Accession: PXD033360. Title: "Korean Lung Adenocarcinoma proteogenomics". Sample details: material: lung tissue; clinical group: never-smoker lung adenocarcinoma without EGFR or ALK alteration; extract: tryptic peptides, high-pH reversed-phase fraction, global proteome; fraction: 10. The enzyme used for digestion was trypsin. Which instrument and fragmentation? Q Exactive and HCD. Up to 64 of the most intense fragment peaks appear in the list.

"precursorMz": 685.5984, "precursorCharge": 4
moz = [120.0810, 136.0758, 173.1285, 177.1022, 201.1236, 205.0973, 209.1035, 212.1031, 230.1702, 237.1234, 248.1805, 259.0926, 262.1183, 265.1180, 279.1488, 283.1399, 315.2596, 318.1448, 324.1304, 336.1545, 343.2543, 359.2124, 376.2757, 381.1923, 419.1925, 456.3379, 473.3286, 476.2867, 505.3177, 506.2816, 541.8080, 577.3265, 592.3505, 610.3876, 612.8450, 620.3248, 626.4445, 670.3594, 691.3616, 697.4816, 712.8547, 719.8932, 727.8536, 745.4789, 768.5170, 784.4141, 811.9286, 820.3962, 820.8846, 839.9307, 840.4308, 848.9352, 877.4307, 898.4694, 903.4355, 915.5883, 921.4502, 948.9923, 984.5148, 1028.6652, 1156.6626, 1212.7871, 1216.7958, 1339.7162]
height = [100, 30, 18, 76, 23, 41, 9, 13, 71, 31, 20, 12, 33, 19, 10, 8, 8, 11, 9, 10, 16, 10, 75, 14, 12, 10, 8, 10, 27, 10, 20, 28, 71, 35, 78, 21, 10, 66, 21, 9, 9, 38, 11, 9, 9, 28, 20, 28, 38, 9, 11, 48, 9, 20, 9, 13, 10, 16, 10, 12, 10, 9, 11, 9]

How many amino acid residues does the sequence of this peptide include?
23 residues long.

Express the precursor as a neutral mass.
Result 2738.364 Da; calc: (m/z − 1.00728) × 4.

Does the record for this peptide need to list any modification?
Affirmative: a TMT 6/10/11-plex tag on K23.

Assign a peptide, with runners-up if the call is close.
* GFGFVTYATVEEVDAAMNARPHK[+229.1629] [0.99]

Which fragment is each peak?
120.0810,F immonium
136.0758,Y immonium
173.1285,int VT-CO
177.1022,a2
201.1236,int VT
205.0973,b2
230.1702,tag ion
237.1234,int TY-CO
259.0926,int EE
262.1183,b3
265.1180,int TY
318.1448,int TYA-H2O
336.1545,int TYA
376.2757,y1
476.2867,y6^2
541.8080,y7^2
577.3265,y8^2
610.3876,y3
612.8450,y9^2
620.3248,y20^4
670.3594,y10^2
719.8932,y11^2
784.4141,y12^2
839.9307,y13-H2O^2
840.4308,y13-H2O^2 iso1
848.9352,y13^2
898.4694,y14^2
948.9923,y15^2
984.5148,y16^2
1339.7162,y10